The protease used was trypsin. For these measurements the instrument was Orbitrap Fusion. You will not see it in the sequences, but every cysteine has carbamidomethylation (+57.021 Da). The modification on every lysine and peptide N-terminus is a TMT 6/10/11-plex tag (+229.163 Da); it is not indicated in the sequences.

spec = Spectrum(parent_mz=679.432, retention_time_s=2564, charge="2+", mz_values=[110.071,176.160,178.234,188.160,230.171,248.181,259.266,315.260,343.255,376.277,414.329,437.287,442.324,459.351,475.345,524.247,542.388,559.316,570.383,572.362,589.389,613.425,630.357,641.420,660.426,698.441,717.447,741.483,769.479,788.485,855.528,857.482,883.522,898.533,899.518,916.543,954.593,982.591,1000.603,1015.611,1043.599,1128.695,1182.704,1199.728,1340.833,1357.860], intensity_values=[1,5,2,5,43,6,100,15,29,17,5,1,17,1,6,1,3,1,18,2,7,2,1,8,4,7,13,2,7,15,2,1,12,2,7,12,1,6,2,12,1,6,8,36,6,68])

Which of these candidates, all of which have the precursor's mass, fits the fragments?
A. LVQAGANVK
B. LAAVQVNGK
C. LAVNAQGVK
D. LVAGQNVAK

Choose A, LVQAGANVK.

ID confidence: firm
Fragment annotation: cleaved tag 230.171; a1 315.260; b1 343.255; y1 376.277; a2 414.329; b2 442.324; y2 475.345; a3 542.388; b3 570.383; y3-NH3 572.362; y3 589.389; a4 613.425; b4 641.420; y4 660.426; b5 698.441; y5 717.447; a6 741.483; b6 769.479; y6 788.485; a7 855.528; b7 883.522; y7-NH3 899.518; y7 916.543; a8 954.593; b8 982.591; y8 1015.611; p 1357.860